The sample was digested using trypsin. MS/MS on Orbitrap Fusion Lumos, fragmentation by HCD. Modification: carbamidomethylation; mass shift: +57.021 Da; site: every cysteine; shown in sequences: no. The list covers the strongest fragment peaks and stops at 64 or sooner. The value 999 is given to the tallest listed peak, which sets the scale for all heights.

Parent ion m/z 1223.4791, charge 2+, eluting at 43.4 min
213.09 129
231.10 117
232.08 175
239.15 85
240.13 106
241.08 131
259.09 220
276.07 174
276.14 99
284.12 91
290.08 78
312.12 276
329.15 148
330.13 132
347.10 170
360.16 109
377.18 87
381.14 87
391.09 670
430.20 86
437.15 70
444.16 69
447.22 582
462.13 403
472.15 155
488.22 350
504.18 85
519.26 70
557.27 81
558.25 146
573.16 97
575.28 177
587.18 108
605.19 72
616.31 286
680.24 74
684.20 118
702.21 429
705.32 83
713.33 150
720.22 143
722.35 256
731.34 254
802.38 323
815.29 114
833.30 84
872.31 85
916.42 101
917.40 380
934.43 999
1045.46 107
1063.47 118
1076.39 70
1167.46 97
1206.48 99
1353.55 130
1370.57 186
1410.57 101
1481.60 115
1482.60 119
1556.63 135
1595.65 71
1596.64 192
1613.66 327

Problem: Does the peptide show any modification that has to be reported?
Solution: The answer is no.

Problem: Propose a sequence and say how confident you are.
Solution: EEACDDLGGEFCEPDFQKDAN
Reliability: confident
Competing matches: none in contention

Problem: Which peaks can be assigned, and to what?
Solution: 934.43 is y8; 391.09 is internal-CDD; 447.22 is y4; 702.21 is b6-H2O; 462.13 is internal-ACDD; 917.40 is y8-NH3; 488.22 is internal-PDFQ; 1613.66 is y14; 616.31 is internal-PDFQK; 312.12 is b3-H2O; 722.35 is y6; 731.34 is internal-PDFQKD; 259.09 is b2; 1596.64 is y14-NH3; 1370.57 is y11; 575.28 is y5; 232.08 is internal-AC; 276.07 is internal-CD; 347.10 is internal-ACD; 472.15 is b4-H2O; 558.25 is y5-NH3; 720.22 is b6; 1556.63 is y13; 330.13 is b3; 241.08 is b2-H2O; 1353.55 is y11-NH3; 213.09 is internal-PD; 1482.60 is y12-NH3; 1063.47 is y9; 231.10 is a2; 1481.60 is y12-H2O; 815.29 is b7-H2O; 360.16 is internal-PDF; 587.18 is b5-H2O; 1045.46 is y9-H2O; 916.42 is y8-H2O; 1206.48 is y10-NH3; 276.14 is internal-FQ; 430.20 is y4-NH3; 504.18 is internal-CDDL; 872.31 is b8-H2O; 833.30 is b7; 705.32 is y6-NH3; 557.27 is y5-H2O; 290.08 is internal-CE; 605.19 is b5; 1595.65 is y14-H2O; 519.26 is internal-DFQK; 437.15 is internal-EFC; 1076.39 is b10

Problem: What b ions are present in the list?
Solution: b2, b3, b5, b6, b7 and b10.